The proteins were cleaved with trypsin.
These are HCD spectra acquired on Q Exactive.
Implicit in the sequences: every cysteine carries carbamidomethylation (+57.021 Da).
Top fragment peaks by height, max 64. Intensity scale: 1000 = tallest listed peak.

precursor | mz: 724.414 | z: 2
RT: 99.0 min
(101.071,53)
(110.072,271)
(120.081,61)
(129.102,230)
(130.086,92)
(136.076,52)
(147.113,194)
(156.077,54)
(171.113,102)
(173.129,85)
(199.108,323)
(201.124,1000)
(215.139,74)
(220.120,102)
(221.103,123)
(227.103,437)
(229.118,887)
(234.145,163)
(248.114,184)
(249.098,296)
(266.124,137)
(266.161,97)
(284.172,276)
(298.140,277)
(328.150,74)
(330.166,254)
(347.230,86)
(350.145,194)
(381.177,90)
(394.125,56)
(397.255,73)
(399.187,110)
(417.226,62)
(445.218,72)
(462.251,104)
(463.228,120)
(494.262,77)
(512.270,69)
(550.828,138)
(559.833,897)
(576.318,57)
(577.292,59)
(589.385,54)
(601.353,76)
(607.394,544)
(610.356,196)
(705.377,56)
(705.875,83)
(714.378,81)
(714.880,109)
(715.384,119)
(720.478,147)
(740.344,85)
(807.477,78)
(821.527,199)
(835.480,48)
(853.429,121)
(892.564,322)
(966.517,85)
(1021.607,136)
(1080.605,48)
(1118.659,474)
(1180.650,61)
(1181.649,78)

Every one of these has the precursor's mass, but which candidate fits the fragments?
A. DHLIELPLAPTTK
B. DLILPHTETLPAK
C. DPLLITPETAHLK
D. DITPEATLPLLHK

Option D, DITPEATLPLLHK. The b and y ion matches total 1 for A, 3 for B, 2 for C and 13 for D.

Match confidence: 99%
Annotated peaks: 110.072 -> imm(H), 129.102 -> y_1-H2O, 130.086 -> y_1-NH3, 147.113 -> y_1, 171.113 -> int. TP-CO, 199.108 -> int. TP, 201.124 -> a_2, 215.139 -> int. IT, 227.103 -> int. PE, 229.118 -> b_2, 266.161 -> y_2-H2O, 284.172 -> y_2, 298.140 -> int. PEA, 328.150 -> int. TPE, 330.166 -> b_3, 397.255 -> y_3, 399.187 -> int. TPEA, 512.270 -> int. PEATL, 550.828 -> y_10-H2O++, 559.833 -> y_10++, 601.353 -> y_11-H2O++, 607.394 -> y_5, 610.356 -> y_11++, 720.478 -> y_6, 821.527 -> y_7, 892.564 -> y_8, 1021.607 -> y_9, 1118.659 -> y_10
Further peaks fit a co-eluting peptide: QHTLIIYDDLSK, charge 2, m/z 723.39; its peaks: 234.145 -> y_2, 266.124 -> b_2, 347.230 -> y_3, 740.344 -> y_6, 853.429 -> y_7, 966.517 -> y_8, 1180.650 -> y_10